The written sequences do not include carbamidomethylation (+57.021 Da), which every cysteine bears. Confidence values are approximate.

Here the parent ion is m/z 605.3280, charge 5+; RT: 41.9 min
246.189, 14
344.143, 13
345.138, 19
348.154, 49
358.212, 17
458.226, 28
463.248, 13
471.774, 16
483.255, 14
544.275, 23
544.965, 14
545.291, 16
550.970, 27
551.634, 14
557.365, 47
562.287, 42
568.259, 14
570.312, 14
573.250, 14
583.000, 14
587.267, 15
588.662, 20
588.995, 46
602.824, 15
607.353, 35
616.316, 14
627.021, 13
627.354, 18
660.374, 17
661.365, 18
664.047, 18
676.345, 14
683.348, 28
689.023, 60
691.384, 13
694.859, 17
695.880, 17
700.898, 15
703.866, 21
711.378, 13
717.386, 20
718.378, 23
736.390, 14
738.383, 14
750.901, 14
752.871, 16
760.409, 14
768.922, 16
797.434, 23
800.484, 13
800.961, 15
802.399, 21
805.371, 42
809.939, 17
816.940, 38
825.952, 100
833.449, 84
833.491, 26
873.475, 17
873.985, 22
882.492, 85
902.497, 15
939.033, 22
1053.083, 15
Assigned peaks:
y15(2+): 825.952
y16(2+): 882.492
b3: 348.154
y5: 557.365
b5: 562.287
b7: 805.371
y15-H2O(2+): 816.940
internal LTQD: 458.226
y15(3+): 550.970
y14(2+): 797.434
b5-H2O: 544.275
y16-NH3(2+): 873.985
y17(2+): 939.033
y16(3+): 588.662
internal TQD: 345.138
y18(3+): 664.047
y16-H2O(2+): 873.475
y13(2+): 768.922
y19(2+): 1053.083
y13-NH3(2+): 760.409
y7: 800.484
internal DID: 344.143
y12-H2O(2+): 691.384
Match: FAELTQDIDLIIGGHTHTFLDKPTIVK
Assignment confidence: 90%
Also possible: none
Modifications: none
Elemental formula: C139H220N34O41
Calculated monoisotopic mass: 3021.6175 Da
Mass error: -4.6 ppm
Matched intensity: 46%
Cleavages seen: 12 of 26
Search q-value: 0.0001
Precursor neutral mass: 3021.604 Da

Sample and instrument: Biological source: Flavobacterium sp. F52. Recorded for this sample: strain: DSM2064 (UW101); material: whole cells; medium: minimal A medium with xyloglucan. The proteins were cleaved with trypsin. Instrument used: Orbitrap Fusion.